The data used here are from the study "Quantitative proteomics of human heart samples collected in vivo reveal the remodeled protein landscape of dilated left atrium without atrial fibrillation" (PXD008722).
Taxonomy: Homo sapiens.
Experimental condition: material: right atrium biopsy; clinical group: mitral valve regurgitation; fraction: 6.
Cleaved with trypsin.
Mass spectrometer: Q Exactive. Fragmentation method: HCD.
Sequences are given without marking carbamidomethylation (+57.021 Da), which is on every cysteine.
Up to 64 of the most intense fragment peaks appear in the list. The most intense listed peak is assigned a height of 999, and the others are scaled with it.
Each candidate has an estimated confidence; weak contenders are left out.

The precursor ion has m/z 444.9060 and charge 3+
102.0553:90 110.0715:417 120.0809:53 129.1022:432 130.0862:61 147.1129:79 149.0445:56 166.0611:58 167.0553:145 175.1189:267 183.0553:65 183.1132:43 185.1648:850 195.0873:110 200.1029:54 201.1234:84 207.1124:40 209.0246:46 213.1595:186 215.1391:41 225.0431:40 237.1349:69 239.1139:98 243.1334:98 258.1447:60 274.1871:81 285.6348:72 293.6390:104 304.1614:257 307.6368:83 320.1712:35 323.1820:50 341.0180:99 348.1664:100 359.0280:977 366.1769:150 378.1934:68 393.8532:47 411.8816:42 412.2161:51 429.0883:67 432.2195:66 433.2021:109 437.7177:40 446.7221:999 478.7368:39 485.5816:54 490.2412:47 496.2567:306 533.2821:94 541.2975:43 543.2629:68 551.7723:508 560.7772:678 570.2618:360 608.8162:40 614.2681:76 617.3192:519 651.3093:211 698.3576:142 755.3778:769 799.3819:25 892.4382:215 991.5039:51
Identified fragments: [(175.1189, "y1 +R"), (304.1614, "y2 +E"), (433.2021, "y3 +E"), (570.2618, "y4 +H"), (285.6348, "y4 2+"), (698.3576, "y5 +K"), (755.3778, "y6 +G"), (378.1934, "y6 2+"), (892.4382, "y7 +H"), (446.7221, "y7 2+"), (991.5039, "y8 +V"), (496.2567, "y8 2+"), (560.7772, "y9 2+ +E"), (617.3192, "y10 2+ +I"), (411.8816, "y10 3+"), (213.1595, "b2 +VI"), (437.7177, "y7-H2O 2+"), (551.7723, "y9-H2O 2+"), (185.1648, "a2"), (195.0873, "internal HG"), (215.1391, "internal IE-CO"), (237.1349, "internal VH"), (243.1334, "internal IE"), (323.1820, "internal HGK"), (348.1664, "internal EVH-H2O"), (366.1769, "internal EVH"), (102.0553, "imm(E)"), (110.0715, "imm(H)"), (412.2161, "y10 3+ M+1")]
Leading candidate: VIEVHGKHEER
Reliability: firm, 99%
Elemental formula: C57H93N19O18
Theoretical neutral mass: 1331.6946 Da
Intensity explained: 67%
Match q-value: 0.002
Taxon: Homo sapiens
Termini: one end was not made by the enzyme
Order taken from the database: none